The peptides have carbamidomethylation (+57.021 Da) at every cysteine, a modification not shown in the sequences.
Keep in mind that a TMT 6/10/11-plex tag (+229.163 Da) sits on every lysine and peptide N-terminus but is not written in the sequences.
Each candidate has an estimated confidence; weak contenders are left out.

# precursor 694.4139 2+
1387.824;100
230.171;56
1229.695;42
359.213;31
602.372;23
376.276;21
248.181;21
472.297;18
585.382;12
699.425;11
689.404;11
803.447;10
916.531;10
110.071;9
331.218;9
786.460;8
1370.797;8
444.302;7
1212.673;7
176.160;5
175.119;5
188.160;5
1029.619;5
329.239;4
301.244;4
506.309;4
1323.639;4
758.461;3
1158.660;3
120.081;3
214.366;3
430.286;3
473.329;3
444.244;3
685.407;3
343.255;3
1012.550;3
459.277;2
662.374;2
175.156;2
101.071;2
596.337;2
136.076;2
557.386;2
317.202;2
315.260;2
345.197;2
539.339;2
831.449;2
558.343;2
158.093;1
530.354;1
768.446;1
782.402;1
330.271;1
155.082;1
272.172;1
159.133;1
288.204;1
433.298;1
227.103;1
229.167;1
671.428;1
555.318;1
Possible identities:
- EILNSPEK [very strong]
PTMs: only the fixed ones
Formula: C56[13C]8H108N12[15N]2O19
Theoretical neutral mass: 1386.8124 Da
Error: +0.6 ppm
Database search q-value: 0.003
Observed mass: 1386.813 Da
Specificity: one end was not made by the enzyme
Peak assignments: whole tag at 230.171; a1 at 331.218; b1 at 359.213; y1 at 376.276; a2 at 444.302; b2 at 472.297; y7-H2O++ at 506.309; a3 at 557.386; b3 at 585.382; y3 at 602.372; a4 at 671.428; parent-H2O++ at 685.407; y4 at 689.404; b4 at 699.425; a5 at 758.461; b5-H2O at 768.446; b5 at 786.460; y5 at 803.447; y6 at 916.531; b7 at 1012.550; y7 at 1029.619; parent at 1387.824

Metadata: Derived from Homo sapiens. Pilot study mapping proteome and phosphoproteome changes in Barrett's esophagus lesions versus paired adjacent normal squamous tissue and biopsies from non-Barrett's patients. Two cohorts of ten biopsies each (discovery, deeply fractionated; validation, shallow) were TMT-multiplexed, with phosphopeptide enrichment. Conditions of this sample: material: esophageal biopsy; multiplexed: Barrett's esophagus, paired adjacent normal and non-Barrett's control biopsies. Digestion protease: trypsin. The instrument was Q Exactive HF-X. Fragment peaks have been charge-reduced to 1+ wherever their charge could be determined.